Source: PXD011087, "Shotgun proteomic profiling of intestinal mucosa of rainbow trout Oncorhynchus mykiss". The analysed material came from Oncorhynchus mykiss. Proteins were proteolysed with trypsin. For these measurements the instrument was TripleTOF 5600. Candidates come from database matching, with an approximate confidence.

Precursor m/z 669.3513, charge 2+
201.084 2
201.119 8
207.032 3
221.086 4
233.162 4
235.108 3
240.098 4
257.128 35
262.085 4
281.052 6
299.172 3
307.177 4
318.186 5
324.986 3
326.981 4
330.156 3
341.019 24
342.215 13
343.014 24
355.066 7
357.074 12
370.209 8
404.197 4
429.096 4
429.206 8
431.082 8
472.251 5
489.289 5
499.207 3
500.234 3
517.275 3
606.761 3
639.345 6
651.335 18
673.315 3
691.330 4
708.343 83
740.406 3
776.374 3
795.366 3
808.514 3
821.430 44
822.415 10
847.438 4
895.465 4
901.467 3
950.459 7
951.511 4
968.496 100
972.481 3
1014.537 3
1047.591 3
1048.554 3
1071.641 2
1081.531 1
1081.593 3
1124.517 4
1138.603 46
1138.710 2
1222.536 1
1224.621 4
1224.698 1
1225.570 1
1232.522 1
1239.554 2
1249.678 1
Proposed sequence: AQGIFIGGGNTFR
Confidence: 90%
Modified residues: none; Elemental formula: C60H92N18O17; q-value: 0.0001; Protein: dipeptidase E (si:dkey-69o16.5, A0A8C7NM41); Location: 81-93; Precursor neutral mass: 1336.688 Da
Fragment ions:
240.098: b3-NH3
257.128: b3
299.172: internal QGI
342.215: a4
370.209: b4
517.275: b5
708.343: y7
821.430: y8
968.496: y9
1081.593: y10
1138.603: y11